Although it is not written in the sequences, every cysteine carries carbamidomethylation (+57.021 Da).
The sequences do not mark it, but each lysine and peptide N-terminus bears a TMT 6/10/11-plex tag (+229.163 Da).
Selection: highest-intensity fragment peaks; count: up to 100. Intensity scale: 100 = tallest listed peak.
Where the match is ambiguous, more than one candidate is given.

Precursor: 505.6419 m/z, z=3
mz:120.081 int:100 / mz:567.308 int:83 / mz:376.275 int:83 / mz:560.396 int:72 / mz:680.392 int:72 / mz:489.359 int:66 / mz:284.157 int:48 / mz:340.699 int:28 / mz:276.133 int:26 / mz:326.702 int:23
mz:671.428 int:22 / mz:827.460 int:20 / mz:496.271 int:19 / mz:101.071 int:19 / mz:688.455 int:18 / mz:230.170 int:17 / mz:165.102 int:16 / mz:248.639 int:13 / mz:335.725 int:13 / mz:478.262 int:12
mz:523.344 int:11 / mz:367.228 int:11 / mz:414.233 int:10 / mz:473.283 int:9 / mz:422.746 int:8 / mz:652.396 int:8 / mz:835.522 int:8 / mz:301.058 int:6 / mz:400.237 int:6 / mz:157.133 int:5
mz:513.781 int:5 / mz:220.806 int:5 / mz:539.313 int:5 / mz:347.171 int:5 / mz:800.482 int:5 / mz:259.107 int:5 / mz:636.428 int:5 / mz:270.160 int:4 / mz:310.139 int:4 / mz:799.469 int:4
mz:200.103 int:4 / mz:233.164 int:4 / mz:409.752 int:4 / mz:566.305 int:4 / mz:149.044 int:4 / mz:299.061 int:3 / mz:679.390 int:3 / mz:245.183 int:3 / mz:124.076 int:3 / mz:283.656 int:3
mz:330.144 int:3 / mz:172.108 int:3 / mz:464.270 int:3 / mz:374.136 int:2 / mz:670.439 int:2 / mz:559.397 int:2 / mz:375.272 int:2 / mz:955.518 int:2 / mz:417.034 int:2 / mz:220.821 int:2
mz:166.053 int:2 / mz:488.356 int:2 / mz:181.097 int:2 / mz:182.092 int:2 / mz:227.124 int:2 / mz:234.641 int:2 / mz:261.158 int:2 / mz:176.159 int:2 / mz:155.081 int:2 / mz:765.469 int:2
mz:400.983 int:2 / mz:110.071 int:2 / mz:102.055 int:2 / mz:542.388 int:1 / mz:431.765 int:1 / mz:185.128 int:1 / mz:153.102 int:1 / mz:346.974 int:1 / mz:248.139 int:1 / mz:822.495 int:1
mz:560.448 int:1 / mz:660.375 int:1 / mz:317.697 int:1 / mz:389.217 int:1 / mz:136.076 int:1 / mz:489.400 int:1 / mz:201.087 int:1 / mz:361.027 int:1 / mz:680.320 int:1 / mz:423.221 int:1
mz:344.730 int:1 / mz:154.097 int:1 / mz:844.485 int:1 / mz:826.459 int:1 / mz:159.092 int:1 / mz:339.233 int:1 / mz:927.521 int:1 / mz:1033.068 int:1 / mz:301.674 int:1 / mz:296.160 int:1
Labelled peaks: imm F (120.081); b3 (567.308); y1 (376.275); y3 (560.396); b4 (680.392); y2 (489.359); b3^2 (284.157); b4^2 (340.699); internal FQ (276.133); y4-NH3 (671.428); b5 (827.460); b2 (496.271); imm Q (101.071); y4 (688.455); intact tag (230.170); b2^2 (248.639); b6^2 (478.262); b1 (367.228); b5^2 (414.233); a4 (652.396); y5 (835.522); internal AI-CO (157.133); b7^2 (513.781); a3 (539.313); internal FQA (347.171); a5 (799.469); internal QA (200.103); internal IF-CO (233.164); y5-NH3^2 (409.752); y2^2 (245.183); internal QA-CO (172.108); y4-H2O (670.439); b6 (955.518); internal IF (261.158); imm H (110.071); imm E (102.055); y3-H2O (542.388); internal AI (185.128); internal FQ-CO (248.139); internal IFQ (389.217); internal EA (201.087); y4^2 (344.730); a1 (339.233); a6 (927.521)
Leading candidate: HEAIFQALK 99%
Monoisotopic mass: 1513.9022 Da | Precursor error: +1.1 ppm | Matched intensity: 80% | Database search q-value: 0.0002 | Measured neutral mass: 1513.904 Da

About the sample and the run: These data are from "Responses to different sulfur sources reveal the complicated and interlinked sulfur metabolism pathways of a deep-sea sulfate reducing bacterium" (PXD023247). This sample is of Oceanidesulfovibrio marinus origin. Sample details: run type: fraction series; strain: CS1; material: cells. Protease used: trypsin. Acquisition details: instrument Q Exactive Plus, fragmentation HCD.